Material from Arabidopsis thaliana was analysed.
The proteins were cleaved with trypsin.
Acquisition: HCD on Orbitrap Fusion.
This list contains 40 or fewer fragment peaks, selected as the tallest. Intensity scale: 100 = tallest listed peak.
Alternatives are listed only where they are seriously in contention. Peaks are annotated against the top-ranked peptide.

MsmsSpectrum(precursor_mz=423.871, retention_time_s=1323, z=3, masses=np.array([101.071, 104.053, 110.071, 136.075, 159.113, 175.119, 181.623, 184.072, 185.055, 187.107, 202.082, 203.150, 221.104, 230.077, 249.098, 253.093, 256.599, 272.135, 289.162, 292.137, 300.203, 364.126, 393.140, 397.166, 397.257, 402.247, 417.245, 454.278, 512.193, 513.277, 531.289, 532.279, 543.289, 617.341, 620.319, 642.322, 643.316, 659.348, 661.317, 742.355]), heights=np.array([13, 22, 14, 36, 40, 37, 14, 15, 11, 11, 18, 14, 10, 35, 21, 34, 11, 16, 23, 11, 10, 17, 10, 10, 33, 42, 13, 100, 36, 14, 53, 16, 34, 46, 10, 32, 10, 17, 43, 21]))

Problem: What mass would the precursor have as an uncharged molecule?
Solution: It comes to 1268.591 Da, via (m/z − 1.00728) × 3.

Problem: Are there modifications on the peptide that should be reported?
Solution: No, there is none to report.

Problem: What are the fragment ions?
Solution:
531.29,y4
402.25,y3
175.12,y1
512.19,b4
642.32,y5-NH3
289.16,y2
104.05,imm(M)
659.35,y5
272.14,y2-NH3
110.07,imm(H)
513.28,y4-H2O
101.07,imm(Q)
256.60,b4++
397.17,b3

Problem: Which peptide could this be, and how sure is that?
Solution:
  MQHDVQELNR	99%

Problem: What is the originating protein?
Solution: Ubiquitin C-terminal hydrolase 12 (UBP12, Q9FPT1), residues 278 to 287 (shared; other genes: 6).